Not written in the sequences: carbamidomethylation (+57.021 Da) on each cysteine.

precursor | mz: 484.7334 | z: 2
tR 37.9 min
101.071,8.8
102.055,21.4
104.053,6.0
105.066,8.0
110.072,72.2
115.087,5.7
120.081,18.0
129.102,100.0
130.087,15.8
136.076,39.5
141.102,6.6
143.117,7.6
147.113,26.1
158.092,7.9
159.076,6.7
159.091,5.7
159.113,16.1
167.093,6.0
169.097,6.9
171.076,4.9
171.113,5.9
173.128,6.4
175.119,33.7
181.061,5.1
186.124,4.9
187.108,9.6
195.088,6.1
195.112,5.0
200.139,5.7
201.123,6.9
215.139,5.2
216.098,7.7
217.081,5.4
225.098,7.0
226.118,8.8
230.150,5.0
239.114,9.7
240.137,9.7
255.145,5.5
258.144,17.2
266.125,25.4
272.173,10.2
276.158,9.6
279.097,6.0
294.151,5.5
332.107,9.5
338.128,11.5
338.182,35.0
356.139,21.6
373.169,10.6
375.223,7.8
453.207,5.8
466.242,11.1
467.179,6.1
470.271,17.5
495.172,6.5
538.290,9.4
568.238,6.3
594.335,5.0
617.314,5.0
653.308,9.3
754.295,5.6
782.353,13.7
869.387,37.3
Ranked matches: {"VSEDYVEK": "near certain"}
PTMs: none | Monoisotopic mass: 967.4498 Da | Precursor mass error: +2.5 ppm | Explained intensity: 42% | Bonds covered: 7 of 7 | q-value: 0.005 | Protein: Perilipin (DPMN_154747, A0A9D4FMM2) | Precursor neutral mass: 967.452 Da
Fragment matches: y1 (147.113) | y2 (276.158) | y3 (375.223) | y4 (538.290) | y5 (653.308) | y6 (782.353) | y7 (869.387) | b2 (187.108) | y1-H2O (129.102) | y1-NH3 (130.087) | y2-H2O (258.144) | b2-H2O (169.097) | a2 (159.113) | int(SED) (332.107) | int(SEDY) (495.172) | imm. E (102.055) | imm. Y (136.076)

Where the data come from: This one is from Dreissena rostriformis bugensis. Conditions of this sample: material: digestive gland. Proteins were proteolysed with trypsin. Analysis was carried out on Q Exactive HF-X.